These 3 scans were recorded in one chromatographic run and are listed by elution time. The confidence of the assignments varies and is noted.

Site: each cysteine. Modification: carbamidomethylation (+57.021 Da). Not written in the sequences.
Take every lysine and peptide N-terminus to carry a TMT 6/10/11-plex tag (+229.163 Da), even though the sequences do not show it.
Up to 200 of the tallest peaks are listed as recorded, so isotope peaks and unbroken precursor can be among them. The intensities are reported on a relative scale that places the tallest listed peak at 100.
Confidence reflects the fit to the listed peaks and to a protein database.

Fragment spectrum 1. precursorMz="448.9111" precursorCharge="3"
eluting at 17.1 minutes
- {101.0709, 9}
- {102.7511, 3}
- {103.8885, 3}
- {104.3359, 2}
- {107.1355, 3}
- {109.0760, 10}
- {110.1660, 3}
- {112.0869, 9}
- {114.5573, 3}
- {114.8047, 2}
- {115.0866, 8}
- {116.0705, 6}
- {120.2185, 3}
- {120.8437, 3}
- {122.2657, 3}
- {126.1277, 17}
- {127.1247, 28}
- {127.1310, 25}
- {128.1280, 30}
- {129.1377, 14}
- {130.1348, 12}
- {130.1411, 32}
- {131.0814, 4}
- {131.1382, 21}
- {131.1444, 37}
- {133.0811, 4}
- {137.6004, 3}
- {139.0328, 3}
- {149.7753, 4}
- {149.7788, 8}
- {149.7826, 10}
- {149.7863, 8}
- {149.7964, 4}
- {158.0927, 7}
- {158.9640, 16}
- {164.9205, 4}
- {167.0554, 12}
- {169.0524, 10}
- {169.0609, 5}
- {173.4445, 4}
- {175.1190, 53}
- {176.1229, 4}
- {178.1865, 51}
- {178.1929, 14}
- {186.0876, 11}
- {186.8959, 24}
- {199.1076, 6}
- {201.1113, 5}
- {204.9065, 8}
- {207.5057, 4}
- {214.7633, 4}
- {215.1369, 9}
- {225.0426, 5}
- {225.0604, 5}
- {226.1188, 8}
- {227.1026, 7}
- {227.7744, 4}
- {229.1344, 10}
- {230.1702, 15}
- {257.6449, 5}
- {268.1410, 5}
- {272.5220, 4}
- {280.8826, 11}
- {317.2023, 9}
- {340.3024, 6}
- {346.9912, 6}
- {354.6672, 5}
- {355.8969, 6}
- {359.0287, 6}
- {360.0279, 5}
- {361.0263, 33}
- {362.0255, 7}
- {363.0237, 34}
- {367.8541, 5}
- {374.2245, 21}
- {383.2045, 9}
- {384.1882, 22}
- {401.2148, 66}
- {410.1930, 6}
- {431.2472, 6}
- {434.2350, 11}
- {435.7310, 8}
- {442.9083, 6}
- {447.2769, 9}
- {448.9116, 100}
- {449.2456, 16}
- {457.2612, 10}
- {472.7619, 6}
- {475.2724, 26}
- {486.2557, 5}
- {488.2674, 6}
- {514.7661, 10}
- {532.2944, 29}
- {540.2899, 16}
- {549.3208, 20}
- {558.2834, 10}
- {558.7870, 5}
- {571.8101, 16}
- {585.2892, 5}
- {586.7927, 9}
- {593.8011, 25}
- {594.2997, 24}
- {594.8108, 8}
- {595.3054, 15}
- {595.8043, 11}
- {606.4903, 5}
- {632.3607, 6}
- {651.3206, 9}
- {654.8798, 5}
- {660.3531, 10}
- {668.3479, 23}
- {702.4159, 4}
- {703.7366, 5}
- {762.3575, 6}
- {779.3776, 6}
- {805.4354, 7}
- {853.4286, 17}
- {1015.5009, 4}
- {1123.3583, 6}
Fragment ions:
prec+++: 448.9116
y3+: 401.2148
y1+: 175.1190
reporter: 131.1444
reporter: 130.1411
reporter: 128.1280
b4+: 532.2944
reporter: 127.1247
b3+: 475.2724
reporter: 127.1310
y5-NH3+: 668.3479
y3-NH3+: 384.1882
reporter: 131.1382
b2+: 374.2245
y7-NH3+: 853.4286
reporter: 126.1277
prec+++ 13C: 449.2456
y4-NH3+: 540.2899
cleaved tag: 230.1702
reporter: 129.1377
reporter: 130.1348
b5+: 660.3531
b3-H2O+: 457.2612
y9++: 514.7661
imm(R-NH3): 112.0869
imm(Q): 101.0709
a3+: 447.2769
b1+: 317.2023
y3-H2O+: 383.2045
y7++: 435.7310
y1-NH3+: 158.0927
a5+: 632.3607
prec-H2O+++: 442.9083
b7++: 472.7619
y8++: 486.2557
y3++: 201.1113
y1+ 13C: 176.1229
Peptide: SGTGQQRPER
Est. probability: 99%
Formula: C51[13C]4H94N19[15N]O19
Precursor error: +0.4 ppm
Matched intensity: 52%

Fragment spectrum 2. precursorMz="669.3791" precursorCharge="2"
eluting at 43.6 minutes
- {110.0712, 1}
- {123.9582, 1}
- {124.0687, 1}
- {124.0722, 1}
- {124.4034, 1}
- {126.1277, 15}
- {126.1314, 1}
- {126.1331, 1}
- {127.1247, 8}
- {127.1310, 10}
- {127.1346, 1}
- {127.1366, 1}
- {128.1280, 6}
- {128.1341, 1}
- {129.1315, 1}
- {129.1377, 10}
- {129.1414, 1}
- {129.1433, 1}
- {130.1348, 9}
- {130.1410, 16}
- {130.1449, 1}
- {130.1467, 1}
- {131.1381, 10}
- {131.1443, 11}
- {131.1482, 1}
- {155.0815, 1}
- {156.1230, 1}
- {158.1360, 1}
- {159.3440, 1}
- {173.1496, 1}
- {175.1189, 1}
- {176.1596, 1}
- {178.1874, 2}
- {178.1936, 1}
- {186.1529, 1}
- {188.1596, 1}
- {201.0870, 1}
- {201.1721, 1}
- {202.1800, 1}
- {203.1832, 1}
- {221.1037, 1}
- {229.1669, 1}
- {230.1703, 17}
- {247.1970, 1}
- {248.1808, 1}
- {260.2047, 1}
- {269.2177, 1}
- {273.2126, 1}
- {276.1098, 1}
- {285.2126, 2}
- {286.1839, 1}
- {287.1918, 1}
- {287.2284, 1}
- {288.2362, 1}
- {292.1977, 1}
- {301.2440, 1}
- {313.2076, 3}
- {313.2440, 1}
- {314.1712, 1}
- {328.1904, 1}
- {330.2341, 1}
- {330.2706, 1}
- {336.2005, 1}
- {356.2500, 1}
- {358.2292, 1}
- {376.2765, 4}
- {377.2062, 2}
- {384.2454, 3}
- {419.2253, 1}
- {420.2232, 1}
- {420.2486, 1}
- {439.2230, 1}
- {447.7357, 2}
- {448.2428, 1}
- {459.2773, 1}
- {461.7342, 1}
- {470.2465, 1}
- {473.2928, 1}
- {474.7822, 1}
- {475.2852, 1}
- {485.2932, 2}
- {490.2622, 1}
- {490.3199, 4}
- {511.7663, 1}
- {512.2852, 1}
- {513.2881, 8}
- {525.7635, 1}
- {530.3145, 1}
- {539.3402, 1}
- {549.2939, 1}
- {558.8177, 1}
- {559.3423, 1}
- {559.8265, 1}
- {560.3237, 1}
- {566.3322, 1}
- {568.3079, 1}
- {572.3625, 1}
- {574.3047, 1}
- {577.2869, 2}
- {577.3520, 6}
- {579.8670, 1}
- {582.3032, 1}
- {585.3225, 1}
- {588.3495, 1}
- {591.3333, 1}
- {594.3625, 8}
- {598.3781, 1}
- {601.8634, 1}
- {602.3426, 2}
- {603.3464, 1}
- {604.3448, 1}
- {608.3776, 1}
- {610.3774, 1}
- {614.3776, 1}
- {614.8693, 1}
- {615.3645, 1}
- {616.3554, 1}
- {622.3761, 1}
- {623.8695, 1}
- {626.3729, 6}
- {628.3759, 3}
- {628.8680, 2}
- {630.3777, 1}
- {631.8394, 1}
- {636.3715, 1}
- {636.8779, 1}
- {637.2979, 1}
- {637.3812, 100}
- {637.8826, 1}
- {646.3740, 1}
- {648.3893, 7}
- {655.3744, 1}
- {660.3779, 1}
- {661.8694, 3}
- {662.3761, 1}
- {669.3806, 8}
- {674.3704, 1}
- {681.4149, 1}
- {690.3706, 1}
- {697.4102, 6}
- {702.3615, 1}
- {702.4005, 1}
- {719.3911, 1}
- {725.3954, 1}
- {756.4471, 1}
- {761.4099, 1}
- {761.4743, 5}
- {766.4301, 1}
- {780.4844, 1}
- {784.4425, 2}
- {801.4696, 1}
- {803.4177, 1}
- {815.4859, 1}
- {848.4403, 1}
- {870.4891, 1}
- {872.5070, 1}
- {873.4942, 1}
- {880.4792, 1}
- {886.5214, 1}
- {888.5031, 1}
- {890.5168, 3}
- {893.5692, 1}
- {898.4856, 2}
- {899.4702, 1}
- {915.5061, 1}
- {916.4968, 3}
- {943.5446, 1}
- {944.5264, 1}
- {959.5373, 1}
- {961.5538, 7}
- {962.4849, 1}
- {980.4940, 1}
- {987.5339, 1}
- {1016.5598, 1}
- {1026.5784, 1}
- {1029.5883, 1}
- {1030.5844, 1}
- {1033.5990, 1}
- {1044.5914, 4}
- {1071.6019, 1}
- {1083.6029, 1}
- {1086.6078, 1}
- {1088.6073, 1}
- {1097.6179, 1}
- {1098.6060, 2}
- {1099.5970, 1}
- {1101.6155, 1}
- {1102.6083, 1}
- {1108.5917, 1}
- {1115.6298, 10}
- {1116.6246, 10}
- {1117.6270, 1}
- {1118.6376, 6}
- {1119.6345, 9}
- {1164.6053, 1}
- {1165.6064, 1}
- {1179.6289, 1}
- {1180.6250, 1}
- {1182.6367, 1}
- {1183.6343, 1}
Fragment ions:
prec-CH4SO++: 637.3812
cleaved tag: 230.1703
reporter: 130.1410
reporter: 126.1277
reporter: 131.1443
reporter: 129.1377
reporter: 131.1381
reporter: 127.1310
reporter: 130.1348
b3-CH4SO+: 513.2881
reporter: 127.1247
prec++: 669.3806
y4+: 648.3893
y7+: 961.5538
reporter: 128.1280
y3+: 577.3520
b4-CH4SO+: 626.3729
b5-CH4SO+: 697.4102
y5+: 761.4743
y1+: 376.2765
y2+: 490.3199
y6+: 890.5168
b2-CH4SO+: 384.2454
b6-CH4SO+: 784.4425
b1+: 377.2062
b7-CH4SO+: 898.4856
b3+: 577.2869
reporter: 129.1315
b4+: 690.3706
y2-NH3+: 473.2928
b5+: 761.4099
y6-H2O+: 872.5070
y3-NH3+: 560.3237
y4-H2O+: 630.3777
a2+: 420.2486
reporter: 128.1341
prec-CH4SO++ 13C: 637.8826
reporter: 126.1314
a4+: 662.3761
reporter: 130.1449
y7-NH3+: 944.5264
b6+: 848.4403
reporter: 130.1467
prec-H2O++: 660.3779
y3-H2O+: 559.3423
y7-H2O+: 943.5446
reporter: 126.1331
b7+: 962.4849
reporter: 131.1482
reporter: 129.1433
y6-NH3+: 873.4942
reporter: 129.1414
a3+: 549.2939
reporter: 127.1346
reporter: 127.1366
Peptide: M(ox)AELASNK
Est. probability: 90%
Formula: C51[13C]8H102N12[15N]2O18S
Precursor error: +0.8 ppm
Matched intensity: 70%

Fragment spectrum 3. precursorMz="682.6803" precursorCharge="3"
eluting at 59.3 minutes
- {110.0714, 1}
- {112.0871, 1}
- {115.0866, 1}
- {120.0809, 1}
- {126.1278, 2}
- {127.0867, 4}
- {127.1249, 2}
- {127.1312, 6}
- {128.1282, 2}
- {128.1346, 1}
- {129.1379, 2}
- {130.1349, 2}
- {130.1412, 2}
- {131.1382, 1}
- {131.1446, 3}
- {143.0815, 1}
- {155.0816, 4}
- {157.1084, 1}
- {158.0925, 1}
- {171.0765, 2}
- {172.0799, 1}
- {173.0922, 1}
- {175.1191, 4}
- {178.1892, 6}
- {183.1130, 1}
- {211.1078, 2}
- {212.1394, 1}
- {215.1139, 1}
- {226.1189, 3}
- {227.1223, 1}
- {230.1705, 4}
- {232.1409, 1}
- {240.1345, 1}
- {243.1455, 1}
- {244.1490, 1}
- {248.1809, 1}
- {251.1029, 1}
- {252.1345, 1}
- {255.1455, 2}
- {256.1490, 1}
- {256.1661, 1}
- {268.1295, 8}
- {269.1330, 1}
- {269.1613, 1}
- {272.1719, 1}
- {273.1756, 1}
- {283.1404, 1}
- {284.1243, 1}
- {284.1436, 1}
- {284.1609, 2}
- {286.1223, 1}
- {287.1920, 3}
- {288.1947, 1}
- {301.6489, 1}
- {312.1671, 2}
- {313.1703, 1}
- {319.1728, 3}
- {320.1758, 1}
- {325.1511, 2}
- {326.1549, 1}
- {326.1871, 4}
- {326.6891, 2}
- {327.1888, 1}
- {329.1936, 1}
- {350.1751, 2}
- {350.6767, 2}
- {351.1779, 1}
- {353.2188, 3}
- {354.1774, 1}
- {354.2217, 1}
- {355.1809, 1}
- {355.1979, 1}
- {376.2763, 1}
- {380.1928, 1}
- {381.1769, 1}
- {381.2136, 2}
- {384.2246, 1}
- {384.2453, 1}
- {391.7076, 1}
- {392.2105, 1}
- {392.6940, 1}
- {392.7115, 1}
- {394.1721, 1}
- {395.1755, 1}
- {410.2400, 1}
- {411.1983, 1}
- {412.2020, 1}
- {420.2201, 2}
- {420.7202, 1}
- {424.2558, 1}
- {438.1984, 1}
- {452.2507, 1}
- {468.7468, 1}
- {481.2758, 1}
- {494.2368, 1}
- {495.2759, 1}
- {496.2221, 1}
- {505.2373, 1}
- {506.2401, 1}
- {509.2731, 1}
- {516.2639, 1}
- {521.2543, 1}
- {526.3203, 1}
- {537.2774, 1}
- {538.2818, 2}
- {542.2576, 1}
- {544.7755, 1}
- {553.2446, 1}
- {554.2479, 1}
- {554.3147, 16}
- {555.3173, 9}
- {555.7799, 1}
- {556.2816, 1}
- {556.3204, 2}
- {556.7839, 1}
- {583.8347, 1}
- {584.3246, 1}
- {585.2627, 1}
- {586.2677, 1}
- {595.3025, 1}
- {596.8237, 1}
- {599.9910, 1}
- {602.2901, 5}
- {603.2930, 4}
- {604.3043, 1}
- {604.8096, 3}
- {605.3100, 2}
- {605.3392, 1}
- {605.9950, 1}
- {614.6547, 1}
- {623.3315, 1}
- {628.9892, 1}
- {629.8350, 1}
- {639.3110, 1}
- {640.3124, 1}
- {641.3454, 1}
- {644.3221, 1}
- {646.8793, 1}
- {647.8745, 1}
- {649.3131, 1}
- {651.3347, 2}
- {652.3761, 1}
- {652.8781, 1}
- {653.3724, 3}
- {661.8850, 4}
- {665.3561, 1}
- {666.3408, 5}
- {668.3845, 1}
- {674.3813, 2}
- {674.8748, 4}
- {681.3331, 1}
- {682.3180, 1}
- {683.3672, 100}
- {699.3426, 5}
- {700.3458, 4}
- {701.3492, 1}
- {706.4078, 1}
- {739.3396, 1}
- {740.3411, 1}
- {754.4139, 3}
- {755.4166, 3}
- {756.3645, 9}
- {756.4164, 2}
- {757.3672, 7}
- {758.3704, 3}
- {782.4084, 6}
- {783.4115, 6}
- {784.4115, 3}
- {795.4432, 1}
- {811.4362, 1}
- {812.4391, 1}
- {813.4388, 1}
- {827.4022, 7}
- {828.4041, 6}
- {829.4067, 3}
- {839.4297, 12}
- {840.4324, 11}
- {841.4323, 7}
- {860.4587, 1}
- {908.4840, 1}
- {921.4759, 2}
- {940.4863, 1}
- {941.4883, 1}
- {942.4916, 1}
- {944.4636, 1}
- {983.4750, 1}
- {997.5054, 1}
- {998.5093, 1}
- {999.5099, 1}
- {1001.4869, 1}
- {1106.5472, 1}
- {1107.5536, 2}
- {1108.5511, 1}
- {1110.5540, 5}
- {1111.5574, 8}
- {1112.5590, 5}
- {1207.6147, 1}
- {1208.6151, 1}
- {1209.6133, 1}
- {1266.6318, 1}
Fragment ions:
b4+: 554.3147
b7+: 839.4297
b7+ 13C: 840.4324
b4+ 13C: 555.3173
y8+: 756.3645
int. PP(ox)G: 268.1295
y8+ 13C: 757.3672
b7+ 13C2: 841.4323
y9+: 827.4022
y9+ 13C: 828.4041
reporter: 127.1312
b6+: 782.4084
y7+: 699.3426
y12+: 1110.5540
y6+: 602.2901
cleaved tag: 230.1705
y7+ 13C: 700.3458
y1+: 175.1191
y6+ 13C: 603.2930
int. AGP: 226.1189
a6+: 754.4139
y8+ 13C2: 758.3704
y3+: 319.1728
reporter: 131.1446
b1+: 287.1920
y9+ 13C2: 829.4067
reporter: 126.1278
reporter: 130.1412
int. GPP(ox)G: 325.1511
reporter: 127.1249
reporter: 129.1379
y7++: 350.1751
b4+ 13C2: 556.3204
reporter: 130.1349
reporter: 128.1282
int. P(ox)GL: 284.1609
int. PP(ox)GL: 381.2136
a7+: 811.4362
a7+ 13C: 812.4391
reporter: 131.1382
int. PP(ox)G 13C: 269.1330
y13++: 604.3043
y5+: 505.2373
y7+ 13C2: 701.3492
y13-H2O++: 595.3025
y11+: 997.5054
b2+: 384.2453
y11+ 13C: 998.5093
y11+ 13C2: 999.5099
int. PP(ox)GPMG: 553.2446
int. PPGE: 381.1769
b10+: 1106.5472
int. PP(ox)GLA: 452.2507
y10+ 13C: 941.4883
y8-NH3+: 739.3396
y1-NH3+: 158.0925
a7+ 13C2: 813.4388
y6++: 301.6489
int. PGE: 284.1243
y10+: 940.4863
y3+ 13C: 320.1758
y5+ 13C: 506.2401
a4+: 526.3203
y12++: 555.7799
y10+ 13C2: 942.4916
y6-NH3+: 585.2627
int. PP(ox)GLAG: 509.2731
int. PP(ox)GPM: 496.2221
y12++ 13C2: 556.7839
reporter: 128.1346
y12++ 13C: 556.2816
y13+: 1207.6147
y2+: 232.1409
int. GPM: 286.1223
int. GPP: 252.1345
int. GPP(ox)G 13C: 326.1549
int. P(ox)GLA: 355.1979
y1-H2O+: 157.1084
y2-NH3+: 215.1139
imm(R-NH3): 112.0871
b1+ 13C: 288.1947
Peptide: GPP(ox)GPMGPP(ox)GLAGPPGESGR
Est. probability: 75%

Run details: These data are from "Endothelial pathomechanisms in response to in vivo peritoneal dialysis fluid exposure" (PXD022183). The sample originates from Homo sapiens. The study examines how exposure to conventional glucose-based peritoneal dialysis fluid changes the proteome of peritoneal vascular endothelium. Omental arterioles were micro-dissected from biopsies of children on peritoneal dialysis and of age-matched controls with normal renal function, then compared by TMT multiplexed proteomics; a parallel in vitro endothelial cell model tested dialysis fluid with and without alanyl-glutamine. Proteins were subjected to digestion with trypsin. These are HCD spectra acquired on Q Exactive.